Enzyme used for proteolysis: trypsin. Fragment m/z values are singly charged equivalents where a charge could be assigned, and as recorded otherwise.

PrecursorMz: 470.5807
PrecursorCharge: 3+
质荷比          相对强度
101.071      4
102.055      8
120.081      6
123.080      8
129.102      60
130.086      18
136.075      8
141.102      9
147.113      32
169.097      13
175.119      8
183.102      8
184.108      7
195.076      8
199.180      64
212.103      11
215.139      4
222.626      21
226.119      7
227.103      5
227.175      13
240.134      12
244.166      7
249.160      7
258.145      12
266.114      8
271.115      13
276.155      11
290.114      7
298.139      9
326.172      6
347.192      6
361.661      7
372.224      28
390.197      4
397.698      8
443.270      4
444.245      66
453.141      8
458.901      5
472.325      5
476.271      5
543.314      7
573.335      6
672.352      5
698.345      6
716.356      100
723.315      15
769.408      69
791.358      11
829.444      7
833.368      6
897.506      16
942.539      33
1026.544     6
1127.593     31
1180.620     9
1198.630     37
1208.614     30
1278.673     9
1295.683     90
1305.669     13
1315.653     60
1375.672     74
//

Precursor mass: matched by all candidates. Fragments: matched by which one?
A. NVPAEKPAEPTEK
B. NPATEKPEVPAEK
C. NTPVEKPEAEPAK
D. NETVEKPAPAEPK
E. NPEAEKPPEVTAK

B, namely NPATEKPEVPAEK. Match counts for b and y ions: 3 for A, 14 for B, 5 for C, 5 for D and 4 for E.

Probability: 99%
Peak assignments: 102.055 immonium E, 129.102 y1-H2O, 130.086 y1-NH3, 141.102 internal PA-CO, 147.113 y1, 169.097 internal PA, 184.108 a2, 195.076 b2-NH3, 212.103 b2, 222.626 y4^2+, 227.103 internal PE, 258.145 y2-H2O, 266.114 b3-NH3, 276.155 y2, 298.139 internal PAE, 326.172 internal PEV, 347.192 y3, 444.245 y4, 543.314 y5, 672.352 y6, 769.408 y7, 897.506 y8, 1026.544 y9, 1127.593 y10, 1180.620 y11-H2O, 1198.630 y11, 1295.683 y12